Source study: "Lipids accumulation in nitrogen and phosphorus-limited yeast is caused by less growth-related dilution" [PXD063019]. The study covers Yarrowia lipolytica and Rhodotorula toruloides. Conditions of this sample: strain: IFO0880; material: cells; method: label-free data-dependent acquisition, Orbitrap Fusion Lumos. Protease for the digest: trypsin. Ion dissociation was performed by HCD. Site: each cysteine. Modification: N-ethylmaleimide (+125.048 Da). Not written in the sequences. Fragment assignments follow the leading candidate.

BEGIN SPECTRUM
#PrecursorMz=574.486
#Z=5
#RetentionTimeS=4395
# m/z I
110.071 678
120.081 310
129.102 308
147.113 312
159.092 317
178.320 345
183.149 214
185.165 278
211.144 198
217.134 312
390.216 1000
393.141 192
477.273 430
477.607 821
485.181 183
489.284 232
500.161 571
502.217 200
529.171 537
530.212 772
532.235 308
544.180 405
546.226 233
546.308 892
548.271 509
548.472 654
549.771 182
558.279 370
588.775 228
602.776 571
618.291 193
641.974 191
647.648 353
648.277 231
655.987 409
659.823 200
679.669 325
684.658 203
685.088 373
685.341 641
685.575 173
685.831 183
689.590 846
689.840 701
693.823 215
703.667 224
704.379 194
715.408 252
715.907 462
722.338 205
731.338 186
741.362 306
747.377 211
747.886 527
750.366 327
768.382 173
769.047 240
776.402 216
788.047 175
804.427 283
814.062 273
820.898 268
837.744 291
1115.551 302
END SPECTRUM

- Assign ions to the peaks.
  immonium H 110.071, immonium F 120.081, y1-H2O 129.102, y1 147.113, immonium W 159.092, a2 183.149, b2 211.144, y3 390.216, y4 489.284, y5 546.308, y11-NH3^2 549.771, y11^2 558.279, b9^2 602.776, y12-NH3^2 618.291, b16^3 655.987, b17^3 679.669, y7 704.379, b19^3 741.362, b12-H2O^2 750.366, y20^3 768.382, y15^2 776.402, y21^3 814.062, y22^3 837.744, y11 1115.551

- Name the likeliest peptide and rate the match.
  * IPFAHCSWHIISVHPDAQGTGVGWK 99%

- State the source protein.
  RHTO0S11e01134g1_1 (RHTO0S_11e01134g, A0A061B6A9, Rhodotorula toruloides), residues 318 to 342 (shared; other genes: 2).

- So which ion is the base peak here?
  The ion at m/z 390.216 is y3, corresponding to the last 3 residues (GWK), charge 1+.

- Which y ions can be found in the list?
  y1, y3, y4, y5, y7, y11, y15, y20, y21 and y22.